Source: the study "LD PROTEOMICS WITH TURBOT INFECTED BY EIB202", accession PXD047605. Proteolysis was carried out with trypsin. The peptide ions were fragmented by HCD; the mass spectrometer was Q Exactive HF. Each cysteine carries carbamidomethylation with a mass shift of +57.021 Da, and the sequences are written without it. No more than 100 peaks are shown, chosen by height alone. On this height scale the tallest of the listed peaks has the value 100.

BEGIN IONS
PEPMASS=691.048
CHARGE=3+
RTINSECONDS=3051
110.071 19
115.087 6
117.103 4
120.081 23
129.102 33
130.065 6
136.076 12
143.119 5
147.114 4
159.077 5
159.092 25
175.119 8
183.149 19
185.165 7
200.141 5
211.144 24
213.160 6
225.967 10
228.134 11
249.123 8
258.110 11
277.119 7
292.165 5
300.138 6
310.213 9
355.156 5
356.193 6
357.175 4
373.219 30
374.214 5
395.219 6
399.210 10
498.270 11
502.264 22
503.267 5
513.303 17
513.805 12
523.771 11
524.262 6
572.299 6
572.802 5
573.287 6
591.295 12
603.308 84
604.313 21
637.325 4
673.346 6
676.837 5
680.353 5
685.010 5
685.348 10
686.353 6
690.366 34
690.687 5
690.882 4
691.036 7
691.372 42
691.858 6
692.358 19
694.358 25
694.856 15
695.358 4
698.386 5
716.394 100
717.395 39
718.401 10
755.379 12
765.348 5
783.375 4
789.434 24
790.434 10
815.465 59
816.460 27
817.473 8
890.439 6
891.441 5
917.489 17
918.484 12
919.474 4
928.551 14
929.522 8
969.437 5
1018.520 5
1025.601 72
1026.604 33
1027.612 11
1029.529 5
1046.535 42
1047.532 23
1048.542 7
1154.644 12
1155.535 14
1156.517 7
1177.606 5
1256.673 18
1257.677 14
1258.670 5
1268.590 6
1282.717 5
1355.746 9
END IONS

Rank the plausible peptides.
KYPAMVVQEPLVLTEPTR
Certainty: very high

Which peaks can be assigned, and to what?
716.394 y6, 603.308 y5, 1025.601 y9, 815.465 y7, 1046.535 b9, 717.395 y6 isotope, 1026.604 y9 isotope, 373.219 y3, 211.144 internal PL, 789.434 b7, 1047.532 b9 isotope, 502.264 y4, 604.313 y5 isotope, 183.149 internal PL-CO, 1256.673 b11, 513.303 y9 2+, 917.489 b8, 928.551 y8, 1257.677 b11 isotope, 591.295 b5, 513.805 y9 2+ isotope, 1154.644 y10, 136.076 imm Y, 258.110 internal QE, 1027.612 y9 2nd isotope, 523.771 b9 2+, 228.134 internal VQ, 718.401 y6 2nd isotope, 790.434 b7 isotope, 310.213 internal PLV, 1355.746 b12, 175.119 y1, 1048.542 b9 2nd isotope, 185.165 internal LV-CO, 300.138 internal PAM, 573.287 b5-H2O, 213.160 internal LV, 356.193 y3-NH3, 673.346 b6-NH3, 572.299 b10 2+, 395.219 b7 2+, 503.267 y4 isotope, 292.165 b2, 200.141 internal VQ-CO, 572.802 b10 2+ isotope, 1258.670 b11 2nd isotope, 698.386 y6-H2O, 1282.717 y11, 357.175 internal VQE

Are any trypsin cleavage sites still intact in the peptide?
1 altogether: after K1.

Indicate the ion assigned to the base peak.
At m/z 716.394 the ion is y6, which denotes the last 6 residues (LTEPTR), charge 1+.